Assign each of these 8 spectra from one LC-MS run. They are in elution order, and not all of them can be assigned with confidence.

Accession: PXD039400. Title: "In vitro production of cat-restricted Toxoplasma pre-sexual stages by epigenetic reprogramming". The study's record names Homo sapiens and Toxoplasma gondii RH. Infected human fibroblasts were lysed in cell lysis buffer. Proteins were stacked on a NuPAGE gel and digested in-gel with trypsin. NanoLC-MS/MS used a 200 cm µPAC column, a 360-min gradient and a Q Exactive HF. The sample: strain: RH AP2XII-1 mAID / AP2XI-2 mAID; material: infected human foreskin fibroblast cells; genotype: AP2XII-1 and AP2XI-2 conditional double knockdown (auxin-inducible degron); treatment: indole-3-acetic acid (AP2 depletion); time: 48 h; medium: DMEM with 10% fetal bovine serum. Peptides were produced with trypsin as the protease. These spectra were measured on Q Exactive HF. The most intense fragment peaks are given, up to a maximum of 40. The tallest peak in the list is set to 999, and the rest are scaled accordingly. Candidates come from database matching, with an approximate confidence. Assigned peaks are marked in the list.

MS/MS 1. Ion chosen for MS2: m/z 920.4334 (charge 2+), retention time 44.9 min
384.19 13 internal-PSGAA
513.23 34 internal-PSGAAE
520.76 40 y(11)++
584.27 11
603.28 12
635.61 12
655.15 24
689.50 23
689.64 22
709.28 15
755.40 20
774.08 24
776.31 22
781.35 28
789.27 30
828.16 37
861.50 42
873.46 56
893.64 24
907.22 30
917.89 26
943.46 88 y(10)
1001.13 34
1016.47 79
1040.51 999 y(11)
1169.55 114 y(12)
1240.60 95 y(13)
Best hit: SEAPSGAAEPPQGESAAGAR [60%]

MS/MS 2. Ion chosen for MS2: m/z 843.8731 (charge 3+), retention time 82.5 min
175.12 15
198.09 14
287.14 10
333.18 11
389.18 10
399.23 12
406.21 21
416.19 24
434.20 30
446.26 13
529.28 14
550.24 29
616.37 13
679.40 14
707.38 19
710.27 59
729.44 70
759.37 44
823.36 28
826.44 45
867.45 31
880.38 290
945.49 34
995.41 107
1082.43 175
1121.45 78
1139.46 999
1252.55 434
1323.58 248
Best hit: unknown

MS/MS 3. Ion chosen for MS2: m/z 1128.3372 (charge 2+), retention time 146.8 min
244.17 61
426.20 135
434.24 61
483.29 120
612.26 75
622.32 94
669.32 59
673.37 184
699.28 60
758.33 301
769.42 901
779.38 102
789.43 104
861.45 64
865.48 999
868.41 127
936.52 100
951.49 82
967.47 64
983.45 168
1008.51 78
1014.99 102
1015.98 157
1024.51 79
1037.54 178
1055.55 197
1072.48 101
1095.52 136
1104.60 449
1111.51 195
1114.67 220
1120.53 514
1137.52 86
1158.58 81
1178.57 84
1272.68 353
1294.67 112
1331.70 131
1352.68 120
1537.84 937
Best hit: unidentified

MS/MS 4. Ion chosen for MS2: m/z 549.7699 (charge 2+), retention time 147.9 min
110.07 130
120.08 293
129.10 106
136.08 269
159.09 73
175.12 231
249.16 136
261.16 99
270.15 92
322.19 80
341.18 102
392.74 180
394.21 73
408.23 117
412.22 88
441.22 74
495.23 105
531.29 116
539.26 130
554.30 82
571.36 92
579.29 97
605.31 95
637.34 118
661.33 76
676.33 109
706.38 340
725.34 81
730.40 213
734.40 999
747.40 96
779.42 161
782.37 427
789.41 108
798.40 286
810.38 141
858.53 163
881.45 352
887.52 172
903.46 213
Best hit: no peptide assigned

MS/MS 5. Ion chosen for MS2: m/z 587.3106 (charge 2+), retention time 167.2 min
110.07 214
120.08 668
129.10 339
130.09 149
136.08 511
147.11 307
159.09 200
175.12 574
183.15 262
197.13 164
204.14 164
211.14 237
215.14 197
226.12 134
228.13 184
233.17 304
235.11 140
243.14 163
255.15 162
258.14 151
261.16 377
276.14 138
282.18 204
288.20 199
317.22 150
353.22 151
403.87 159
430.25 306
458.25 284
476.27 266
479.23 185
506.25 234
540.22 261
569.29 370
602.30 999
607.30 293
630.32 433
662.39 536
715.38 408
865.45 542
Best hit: no reliable match

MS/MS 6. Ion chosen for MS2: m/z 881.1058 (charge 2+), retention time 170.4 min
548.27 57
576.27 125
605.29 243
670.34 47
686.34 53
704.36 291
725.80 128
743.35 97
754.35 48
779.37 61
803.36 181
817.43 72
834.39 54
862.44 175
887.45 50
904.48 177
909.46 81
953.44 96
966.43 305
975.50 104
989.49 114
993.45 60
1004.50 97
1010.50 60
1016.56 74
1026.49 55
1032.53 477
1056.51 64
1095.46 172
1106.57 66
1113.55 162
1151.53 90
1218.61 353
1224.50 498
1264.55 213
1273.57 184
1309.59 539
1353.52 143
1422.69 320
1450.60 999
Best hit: unidentified

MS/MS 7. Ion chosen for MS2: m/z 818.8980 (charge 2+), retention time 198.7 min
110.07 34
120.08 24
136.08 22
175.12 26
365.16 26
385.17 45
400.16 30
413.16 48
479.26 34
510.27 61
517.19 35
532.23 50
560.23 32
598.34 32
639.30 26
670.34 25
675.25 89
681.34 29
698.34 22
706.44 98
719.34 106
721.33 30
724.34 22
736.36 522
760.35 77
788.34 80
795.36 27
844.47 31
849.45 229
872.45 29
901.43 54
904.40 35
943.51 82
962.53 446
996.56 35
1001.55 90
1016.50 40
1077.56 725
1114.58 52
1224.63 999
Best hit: no confident match

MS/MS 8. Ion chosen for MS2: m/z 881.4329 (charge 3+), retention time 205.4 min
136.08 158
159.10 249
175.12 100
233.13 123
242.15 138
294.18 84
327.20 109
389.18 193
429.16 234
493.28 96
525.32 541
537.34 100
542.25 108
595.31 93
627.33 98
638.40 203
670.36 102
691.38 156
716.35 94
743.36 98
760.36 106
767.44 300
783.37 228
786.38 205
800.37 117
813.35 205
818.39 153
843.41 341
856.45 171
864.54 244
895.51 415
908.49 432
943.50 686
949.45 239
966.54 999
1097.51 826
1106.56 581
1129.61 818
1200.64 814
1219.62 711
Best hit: unidentified